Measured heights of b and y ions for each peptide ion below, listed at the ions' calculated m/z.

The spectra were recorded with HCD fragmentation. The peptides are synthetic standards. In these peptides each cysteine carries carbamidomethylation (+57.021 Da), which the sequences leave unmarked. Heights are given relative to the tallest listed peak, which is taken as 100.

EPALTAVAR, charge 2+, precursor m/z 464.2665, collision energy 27
175.1190[5] y1
208.6344[1] y4^2
227.1026[2] b2
246.1561[14] y2
259.1583[2] y5^2
298.1397[1] b3
315.7003[3] y6^2
345.2245[15] y3
351.2189[1] y7^2
399.7452[8] y8^2
411.2238[1] b4
416.2616[50] y4
512.2715[1] b5
517.3093[100] y5
583.3086[1] b6
630.3933[14] y6
701.4304[21] y7
798.4832[1] y8

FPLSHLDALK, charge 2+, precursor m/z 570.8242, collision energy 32
147.1128[20] y1
245.1284[19] b2
260.1969[5] y2
331.2340[12] y3
348.7056[3] y6^2
358.2125[4] b3
392.2216[7] y7^2
405.7109[2] b7^2
441.2294[2] b8^2
445.2445[3] b4
446.2609[8] y4
448.7636[9] y8^2
497.2900[100] y9^2
559.3450[10] y5
582.3035[2] b5
695.3875[2] b6
696.4039[17] y6
783.4359[46] y7
810.4145[7] b7
881.4516[9] b8
896.5200[40] y8
993.5728[12] y9

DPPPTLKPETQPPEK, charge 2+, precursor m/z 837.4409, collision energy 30
147.1128[1] y1
213.0870[2] b2
310.1397[2] b3
373.2082[1] y3
470.2609[13] y4
527.2824[1] y9^2
598.3195[1] y5
621.3243[1] b6
682.8746[8] y12^2
699.3672[1] y6
731.4010[33] y13^2
749.4192[1] b7
779.9274[100] y14^2
925.4625[9] y8
1053.5575[2] y9
1166.6416[1] y10
1204.6208[1] b11
1267.6892[1] y11
1364.7421[6] y12
1461.7948[2] y13

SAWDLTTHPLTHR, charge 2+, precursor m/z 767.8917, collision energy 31
159.0764[8] b2
175.1190[27] y1
312.1779[5] y2
413.2256[15] y3
431.2381[3] y7^2
460.1827[28] b4
481.7620[5] y8^2
538.3040[14] y9^2
573.2667[19] b5
595.8174[16] y10^2
623.3624[100] y5
688.8571[27] y11^2
760.4213[40] y6
861.4689[45] y7
912.4210[5] b8
962.5167[63] y8
1075.6007[17] y9
1190.6277[21] y10

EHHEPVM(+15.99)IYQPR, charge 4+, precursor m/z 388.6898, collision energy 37
136.5895[6] y2^2
175.1190[100] y1
267.1088[34] b2
272.1717[96] y2
282.1505[3] y4^2
315.6352[27] b5^2
365.1694[36] b6^2
400.2303[50] y3
404.1677[22] b3
438.6871[20] b7^2
533.2103[42] b4
563.2936[20] y4
630.2631[9] b5
676.3777[5] y5
729.3315[25] b6
876.3669[10] b7
989.4509[1] b8

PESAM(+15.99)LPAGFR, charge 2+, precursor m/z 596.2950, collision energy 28
175.1190[16] y1
227.1026[100] b2
314.1347[27] b3
322.1874[6] y2
379.2088[8] y3
385.1718[16] b4
483.2473[5] y9^2
532.2072[14] b5
547.2987[88] y5
645.2913[20] b6
660.3828[24] y6
807.4182[13] y7
878.4553[10] y8
965.4873[24] y9

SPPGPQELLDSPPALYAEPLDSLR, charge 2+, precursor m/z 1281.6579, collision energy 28
175.1190[14] y1
185.0921[26] b2
282.1448[7] b3
288.2030[3] y2
339.1663[6] b4
375.2350[34] y3
490.2620[6] y4
564.2776[11] b6
693.3203[16] b7
700.3988[78] y6
806.4043[33] b8
829.4414[18] y7
900.4785[30] y8
919.4883[39] b9
1034.5153[58] b10
1063.5419[37] y9
1112.5785[15] y20^2
1121.5474[59] b11
1176.6259[13] y10
1189.6156[75] y22^2
1218.6001[9] b12
1238.1420[44] y23^2
1344.7158[16] y12
1386.6899[5] b14
1441.7686[100] y13
1499.7740[9] b15
1528.8005[61] y14
1643.8275[30] y15
1662.8374[3] b16
1756.9116[18] y16
1862.9171[5] b18
1869.9956[5] y17

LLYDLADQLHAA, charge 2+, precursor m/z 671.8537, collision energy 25
227.1754[59] b2
505.2657[13] b4
558.7697[22] y10^2
654.3206[25] y6
725.3577[44] y7
838.4418[17] y8
953.4687[44] y9
1116.5320[100] y10

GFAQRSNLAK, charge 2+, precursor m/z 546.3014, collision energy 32
147.1128[73] y1
205.0972[33] b2
218.1499[56] y2
276.1343[6] b3
331.2340[7] y3
381.1881[11] b7^2
408.7379[2] y7^2
437.7301[22] b8^2
444.2565[23] y8^2
473.2487[2] b9^2
517.7907[8] y9^2
532.3090[8] y5
560.2939[11] b5
647.3260[5] b6
688.4100[9] y6
761.3689[75] b7
816.4686[13] y7
874.4530[80] b8
887.5057[38] y8
945.4901[100] b9